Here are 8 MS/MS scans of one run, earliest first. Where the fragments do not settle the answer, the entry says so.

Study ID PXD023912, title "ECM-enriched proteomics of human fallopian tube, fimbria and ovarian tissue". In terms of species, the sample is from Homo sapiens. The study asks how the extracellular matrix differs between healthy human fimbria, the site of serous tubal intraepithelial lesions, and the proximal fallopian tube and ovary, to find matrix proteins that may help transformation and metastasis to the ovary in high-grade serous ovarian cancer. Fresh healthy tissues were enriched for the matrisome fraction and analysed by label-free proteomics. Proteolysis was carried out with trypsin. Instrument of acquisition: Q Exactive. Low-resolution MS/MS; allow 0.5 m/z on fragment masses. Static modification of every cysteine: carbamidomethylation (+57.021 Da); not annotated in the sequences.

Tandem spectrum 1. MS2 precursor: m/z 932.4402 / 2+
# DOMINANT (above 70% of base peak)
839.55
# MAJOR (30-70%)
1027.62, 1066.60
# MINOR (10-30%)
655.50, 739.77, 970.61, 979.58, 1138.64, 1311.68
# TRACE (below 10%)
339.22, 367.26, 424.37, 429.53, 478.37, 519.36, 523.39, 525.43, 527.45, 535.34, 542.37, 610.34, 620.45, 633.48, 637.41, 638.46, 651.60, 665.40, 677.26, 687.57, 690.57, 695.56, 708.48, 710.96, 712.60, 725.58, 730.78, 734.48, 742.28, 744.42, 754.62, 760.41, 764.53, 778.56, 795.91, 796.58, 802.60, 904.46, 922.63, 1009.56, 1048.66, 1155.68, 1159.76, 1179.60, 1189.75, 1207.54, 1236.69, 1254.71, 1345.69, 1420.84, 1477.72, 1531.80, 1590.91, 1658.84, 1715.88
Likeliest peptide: GEP[Oxidation]GPVGVQGP[Oxidation]P[Oxidation]GPAGEEGK, probability 0.65 / GEP[Oxidation]GPVGVQGPP[Oxidation]GP[Oxidation]AGEEGK, probability 0.10 / none of these, probability 0.25
Observed mass: 1862.866 Da
Matched peaks (first sequence): {"519.36": "y5", "687.57": "y7", "744.42": "y8", "970.61": "y10", "1027.62": "y11", "1155.68": "y12", "1254.71": "y13", "1311.68": "y14", "754.62": "y16++", "839.55": "y18++", "610.34": "b7", "1345.69": "b15", "1531.80": "b17", "1009.56": "y11-H2O", "1138.64": "y12-NH3", "1236.69": "y13-H2O", "339.22": "b4-H2O", "535.34": "b6-H2O", "1159.76": "b13-H2O", "525.43": "a6", "979.58": "a11"}

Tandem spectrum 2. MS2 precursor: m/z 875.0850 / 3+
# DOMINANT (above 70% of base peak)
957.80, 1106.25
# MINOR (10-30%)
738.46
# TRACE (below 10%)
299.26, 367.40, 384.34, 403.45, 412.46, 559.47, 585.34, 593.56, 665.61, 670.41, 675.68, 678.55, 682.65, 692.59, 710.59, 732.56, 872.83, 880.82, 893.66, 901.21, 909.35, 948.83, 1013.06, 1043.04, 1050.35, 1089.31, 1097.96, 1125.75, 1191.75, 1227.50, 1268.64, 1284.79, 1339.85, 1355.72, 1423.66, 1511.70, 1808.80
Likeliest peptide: GLAGLP[Oxidation]GQP[Oxidation]GPP[Oxidation]GHP[Oxidation]GPP[Oxidation]GEPGTDGAAGK, probability 0.10 / GLAGLP[Oxidation]GQP[Oxidation]GPP[Oxidation]GHP[Oxidation]GPPGEP[Oxidation]GTDGAAGK, probability 0.10 / GLAGLP[Oxidation]GQP[Oxidation]GPP[Oxidation]GHPGPP[Oxidation]GEP[Oxidation]GTDGAAGK, probability 0.05 / none of these, probability 0.75
Observed mass: 2622.233 Da
Matched peaks (first sequence): {"403.45": "y5", "1339.85": "y15", "957.80": "y21++", "1050.35": "y23++", "1106.25": "y24++", "738.46": "y24+++", "412.46": "b5", "710.59": "b8", "880.82": "b10", "1284.79": "b14", "948.83": "y21-H2O++", "692.59": "b8-H2O"}

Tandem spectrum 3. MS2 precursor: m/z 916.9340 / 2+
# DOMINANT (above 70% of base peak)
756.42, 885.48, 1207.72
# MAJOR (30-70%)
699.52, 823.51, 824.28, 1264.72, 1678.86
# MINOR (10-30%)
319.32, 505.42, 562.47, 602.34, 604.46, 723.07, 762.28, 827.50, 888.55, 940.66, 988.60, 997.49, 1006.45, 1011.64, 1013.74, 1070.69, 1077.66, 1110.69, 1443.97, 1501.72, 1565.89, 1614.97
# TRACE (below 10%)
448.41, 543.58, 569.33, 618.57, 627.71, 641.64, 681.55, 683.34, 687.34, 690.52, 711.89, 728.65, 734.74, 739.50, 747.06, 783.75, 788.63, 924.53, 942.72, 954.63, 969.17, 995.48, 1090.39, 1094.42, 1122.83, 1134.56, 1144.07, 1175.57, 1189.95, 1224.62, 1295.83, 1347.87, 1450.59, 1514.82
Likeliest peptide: GPP[Oxidation]GP[Oxidation]MGPP[Oxidation]GLAGPPGESGR, probability 0.30 / GPP[Oxidation]GPM[Oxidation]GPP[Oxidation]GLAGPPGESGR, probability 0.25 / GP[Oxidation]P[Oxidation]GPMGPP[Oxidation]GLAGPPGESGR, probability 0.15 / none of these, probability 0.30
Observed mass: 1831.853 Da
Matched peaks (first sequence): {"319.32": "y3", "448.41": "y4", "505.42": "y5", "602.34": "y6", "699.52": "y7", "756.42": "y8", "827.50": "y9", "940.66": "y10", "997.49": "y11", "1110.69": "y12", "1207.72": "y13", "604.46": "y13++", "1264.72": "y14", "1565.89": "y17", "783.75": "y17++", "1678.86": "y18", "888.55": "y19++", "569.33": "b6", "1006.45": "b11", "1077.66": "b12", "1134.56": "b13", "1514.82": "b17", "681.55": "y7-H2O", "739.50": "y8-NH3", "988.60": "b11-H2O"}

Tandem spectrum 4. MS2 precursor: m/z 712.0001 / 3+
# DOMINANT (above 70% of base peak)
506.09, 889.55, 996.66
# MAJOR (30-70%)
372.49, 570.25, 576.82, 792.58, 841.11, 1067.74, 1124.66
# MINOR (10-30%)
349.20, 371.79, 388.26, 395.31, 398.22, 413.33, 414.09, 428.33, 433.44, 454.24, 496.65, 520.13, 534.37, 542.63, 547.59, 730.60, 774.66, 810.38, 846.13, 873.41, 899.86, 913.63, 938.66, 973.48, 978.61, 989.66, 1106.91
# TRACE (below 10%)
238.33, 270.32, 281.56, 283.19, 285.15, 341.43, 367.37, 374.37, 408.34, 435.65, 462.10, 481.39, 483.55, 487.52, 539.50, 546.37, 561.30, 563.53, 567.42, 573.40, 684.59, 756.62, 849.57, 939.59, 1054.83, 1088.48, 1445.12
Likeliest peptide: GEP[Oxidation]GPP[Oxidation]GPAGFAGPPGADGQP[Oxidation]GAK, probability 0.25 / GEP[Oxidation]GPP[Oxidation]GPAGFAGPP[Oxidation]GADGQPGAK, probability 0.15 / none of these, probability 0.60
Observed mass: 2132.978 Da
Matched peaks (first sequence): {"388.26": "y4", "573.40": "y6", "913.63": "y10", "506.09": "y11++", "1067.74": "y12", "570.25": "y13++", "841.11": "y19++", "889.55": "y20++", "454.24": "b5", "567.42": "b6", "792.58": "b9", "849.57": "b10", "996.66": "b11", "1124.66": "b13", "978.61": "b11-H2O", "539.50": "a6", "534.37": "y12++ or b12++"}

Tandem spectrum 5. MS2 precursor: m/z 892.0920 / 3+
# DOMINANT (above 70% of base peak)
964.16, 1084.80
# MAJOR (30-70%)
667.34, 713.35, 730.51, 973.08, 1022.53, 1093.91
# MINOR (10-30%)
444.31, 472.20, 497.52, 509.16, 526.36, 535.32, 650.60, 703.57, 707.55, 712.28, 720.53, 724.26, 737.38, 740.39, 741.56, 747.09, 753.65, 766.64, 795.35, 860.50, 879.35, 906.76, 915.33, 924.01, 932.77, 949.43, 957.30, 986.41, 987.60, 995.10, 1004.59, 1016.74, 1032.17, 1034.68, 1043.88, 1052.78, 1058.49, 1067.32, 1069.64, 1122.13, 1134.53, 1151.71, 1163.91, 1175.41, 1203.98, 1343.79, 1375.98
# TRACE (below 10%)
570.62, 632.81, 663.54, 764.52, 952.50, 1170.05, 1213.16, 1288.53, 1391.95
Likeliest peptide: GFP[Oxidation]GNP[Oxidation]GAP[Oxidation]GSPGPAGQQGAIGSP[Oxidation]GPAGPR, probability 0.30 / GFP[Oxidation]GNP[Oxidation]GAPGSP[Oxidation]GPAGQQGAIGSP[Oxidation]GPAGPR, probability 0.05 / none of these, probability 0.65
Observed mass: 2673.254 Da
Matched peaks (first sequence): {"497.52": "y5", "667.34": "y7", "973.08": "y22++", "1093.91": "y25++", "730.51": "b8", "987.60": "b11", "932.77": "b21++", "1004.59": "b23++", "1034.68": "y12-H2O", "964.16": "y22-H2O++", "472.20": "b5-NH3", "713.35": "b8-NH3", "1084.80": "y25-H2O++ or b12"}

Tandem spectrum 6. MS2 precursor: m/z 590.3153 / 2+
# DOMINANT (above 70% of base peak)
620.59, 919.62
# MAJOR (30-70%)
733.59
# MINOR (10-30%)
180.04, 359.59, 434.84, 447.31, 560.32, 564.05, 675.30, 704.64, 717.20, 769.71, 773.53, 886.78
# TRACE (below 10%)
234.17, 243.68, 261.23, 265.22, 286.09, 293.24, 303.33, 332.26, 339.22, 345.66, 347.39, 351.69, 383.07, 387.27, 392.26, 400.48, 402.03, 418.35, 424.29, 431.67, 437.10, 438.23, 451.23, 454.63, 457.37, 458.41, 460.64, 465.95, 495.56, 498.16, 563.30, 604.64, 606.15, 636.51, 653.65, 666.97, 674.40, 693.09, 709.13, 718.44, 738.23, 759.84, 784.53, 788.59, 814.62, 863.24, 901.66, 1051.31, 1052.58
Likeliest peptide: LM[Oxidation]WIPVYGGK, probability 0.40 / none of these, probability 0.60
Observed mass: 1178.616 Da
Matched peaks: {"424.29": "y4", "620.59": "y6", "733.59": "y7", "919.62": "y8", "447.31": "b3", "560.32": "b4", "261.23": "b2 or y3"}

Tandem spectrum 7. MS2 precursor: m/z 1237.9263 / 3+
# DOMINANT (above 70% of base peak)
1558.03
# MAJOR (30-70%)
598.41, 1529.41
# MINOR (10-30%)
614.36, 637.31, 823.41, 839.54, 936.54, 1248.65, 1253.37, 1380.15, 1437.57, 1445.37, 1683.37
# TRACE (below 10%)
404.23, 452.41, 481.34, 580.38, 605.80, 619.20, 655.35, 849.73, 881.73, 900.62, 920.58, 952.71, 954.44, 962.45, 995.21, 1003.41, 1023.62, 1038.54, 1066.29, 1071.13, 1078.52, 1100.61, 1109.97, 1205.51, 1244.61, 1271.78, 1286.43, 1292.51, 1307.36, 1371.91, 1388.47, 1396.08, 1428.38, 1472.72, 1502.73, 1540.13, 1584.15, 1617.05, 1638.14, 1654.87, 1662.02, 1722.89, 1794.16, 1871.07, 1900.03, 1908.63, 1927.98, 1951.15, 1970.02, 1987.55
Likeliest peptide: TGDAGPVGP[Oxidation]P[Oxidation]GPP[Oxidation]GPP[Oxidation]GPPGPPSAGFDFSFLPQPPQEK, probability 0.15 / TGDAGPVGPP[Oxidation]GP[Oxidation]P[Oxidation]GPP[Oxidation]GPPGPPSAGFDFSFLPQPPQEK, probability 0.10 / none of these, probability 0.75
Observed mass: 3710.757 Da
Matched peaks (first sequence): {"404.23": "y3", "598.41": "y5", "823.41": "y7", "936.54": "y8", "995.21": "y18++", "1023.62": "y19++", "1529.41": "y30++", "655.35": "b8", "1205.51": "b14", "1038.54": "b24++", "1271.78": "b28++", "1445.37": "b31++", "1654.87": "b35++", "481.34": "b6-H2O", "637.31": "b8-H2O", "1558.03": "y31++ or b33++"}

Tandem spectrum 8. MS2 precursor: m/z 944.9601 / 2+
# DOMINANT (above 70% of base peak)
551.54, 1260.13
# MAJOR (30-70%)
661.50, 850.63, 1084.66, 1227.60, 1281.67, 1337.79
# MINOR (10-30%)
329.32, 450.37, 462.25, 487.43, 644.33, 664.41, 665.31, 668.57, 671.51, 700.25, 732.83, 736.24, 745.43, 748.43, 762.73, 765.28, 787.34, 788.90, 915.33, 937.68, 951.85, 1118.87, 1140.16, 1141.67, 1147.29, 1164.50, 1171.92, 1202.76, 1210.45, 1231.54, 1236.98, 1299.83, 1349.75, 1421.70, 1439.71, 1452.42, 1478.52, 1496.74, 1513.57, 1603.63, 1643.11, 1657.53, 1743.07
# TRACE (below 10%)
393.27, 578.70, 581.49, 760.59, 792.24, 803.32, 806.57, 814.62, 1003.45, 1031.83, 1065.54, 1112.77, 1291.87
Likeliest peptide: [Carbamyl]-IFASQASGFSDALTGM[Oxidation]VK, probability 0.85 / none of these, probability 0.15
Modified residues: carbamylation on the N-terminus and oxidation on M16 | Intensity explained: 40% | Backbone bonds with an ion: 12 of 17 | Protein: Collagen alpha-1(XIV) chain (COL14A1, Q05707) | Taxon: Homo sapiens | Observed mass: 1887.906 Da | Order not shown by the fragments: I1-S4, D11-A12, M16-V17
Matched peaks: {"393.27": "y3", "450.37": "y4", "551.54": "y5", "664.41": "y6", "850.63": "y8", "937.68": "y9", "1084.66": "y10", "1141.67": "y11", "1299.83": "y13", "462.25": "b4", "661.50": "b6", "748.43": "b7", "1439.71": "b14", "1496.74": "b15", "1743.07": "b17", "644.33": "b6-NH3", "787.34": "b8-H2O", "1421.70": "b14-H2O"}